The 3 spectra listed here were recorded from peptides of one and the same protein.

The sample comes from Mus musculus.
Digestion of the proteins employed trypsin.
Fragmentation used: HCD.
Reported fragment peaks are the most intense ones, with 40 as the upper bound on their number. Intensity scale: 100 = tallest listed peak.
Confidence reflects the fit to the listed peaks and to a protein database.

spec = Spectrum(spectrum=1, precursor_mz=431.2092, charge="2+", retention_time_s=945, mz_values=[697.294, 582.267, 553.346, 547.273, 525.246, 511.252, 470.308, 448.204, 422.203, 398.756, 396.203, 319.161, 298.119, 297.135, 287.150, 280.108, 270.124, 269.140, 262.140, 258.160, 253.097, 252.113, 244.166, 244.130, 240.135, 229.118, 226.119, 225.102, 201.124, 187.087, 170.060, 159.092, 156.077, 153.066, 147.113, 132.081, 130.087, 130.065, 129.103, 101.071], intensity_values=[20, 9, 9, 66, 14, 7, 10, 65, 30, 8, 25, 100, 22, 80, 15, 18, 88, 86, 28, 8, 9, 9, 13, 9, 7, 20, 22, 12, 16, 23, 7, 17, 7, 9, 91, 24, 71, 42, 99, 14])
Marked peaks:
ion	m/z
y1 +K	147.113
y2 +D	262.140
y3 +G	319.161
y4 +E	448.204
y5 +V	547.273
y1-18	129.103
y1-17	130.087
y2-18	244.130
b2-18	297.135
b2-17	298.119
b3-18	396.203
b4-18	525.246
b5-18	582.267
b6-18	697.294
a1	101.071
a2	287.150
p-18^2	422.203
internal VE-28	201.124
internal VE	229.118
immonium W	159.092
Peptide: QWVEGDK
Estimated probability: 0.99
Alternative assignments: n/a

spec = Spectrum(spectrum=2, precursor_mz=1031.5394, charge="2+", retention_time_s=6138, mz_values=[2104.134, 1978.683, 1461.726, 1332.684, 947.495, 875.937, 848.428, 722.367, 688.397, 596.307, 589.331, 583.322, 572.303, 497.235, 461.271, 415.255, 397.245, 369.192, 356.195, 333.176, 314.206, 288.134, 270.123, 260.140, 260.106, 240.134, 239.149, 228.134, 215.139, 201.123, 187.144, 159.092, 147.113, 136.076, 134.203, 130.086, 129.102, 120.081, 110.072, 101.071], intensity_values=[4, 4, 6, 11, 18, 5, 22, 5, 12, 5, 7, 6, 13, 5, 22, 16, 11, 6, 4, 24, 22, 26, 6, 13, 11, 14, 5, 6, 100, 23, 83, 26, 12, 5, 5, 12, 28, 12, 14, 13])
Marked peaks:
ion	m/z
y1 +K	147.113
y3 +GE	333.176
y4 +K	461.271
y5 +Q	589.331
y6 +V	688.397
y7 +C[Carbamidomethyl]	848.428
y8 +V	947.495
y12	1332.684
y13 +E	1461.726
b2 +TL	215.139
b3 +V	314.206
b4 +T	415.255
y1-18	129.102
y1-17	130.086
y5-17	572.303
y13-18^2	722.367
b4-18	397.245
b5-18	583.322
a2	187.144
internal VT	201.123
internal VQ	228.134
internal VC[Carbamidomethyl]	260.106
internal TW-28	260.140
internal TW-18	270.123
internal TW	288.134
immonium Q	101.071
immonium W	159.092
Peptide: TLVTWEGNTLVC[Carbamidomethyl]VQKGEK
Estimated probability: 0.99
Alternative assignments: n/a

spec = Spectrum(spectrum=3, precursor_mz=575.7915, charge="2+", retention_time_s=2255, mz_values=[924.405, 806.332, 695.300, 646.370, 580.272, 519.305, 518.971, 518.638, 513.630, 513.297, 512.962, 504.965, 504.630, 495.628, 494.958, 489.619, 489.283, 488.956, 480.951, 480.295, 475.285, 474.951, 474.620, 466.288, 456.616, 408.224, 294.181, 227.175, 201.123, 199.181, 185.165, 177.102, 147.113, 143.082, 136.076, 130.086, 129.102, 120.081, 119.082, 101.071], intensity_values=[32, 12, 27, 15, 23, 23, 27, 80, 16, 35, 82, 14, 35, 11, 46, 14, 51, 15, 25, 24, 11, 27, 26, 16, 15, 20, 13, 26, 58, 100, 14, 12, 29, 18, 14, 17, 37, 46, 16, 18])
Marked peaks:
ion	m/z
y1 +K	147.113
y2 +F	294.181
y3 +N	408.224
y5 +GD	580.272
y6 +D	695.300
y8 +TQ	924.405
b2 +II	227.175
y1-18	129.102
y1-17	130.086
y7-17	806.332
a2	199.181
immonium Q	101.071
immonium F	120.081
Peptide: IITQDGDNFK
Estimated probability: 0.99
Alternative assignments: n/a

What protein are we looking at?
Retinol-binding protein 2 (Rbp2, Q08652).

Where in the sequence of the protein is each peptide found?
IITQDGDNFK (42-51), TLVTWEGNTLVCVQKGEK (85-102), QWVEGDK (109-115).

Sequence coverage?
Residues covered: 35; residues in the protein: 134; coverage: 26%.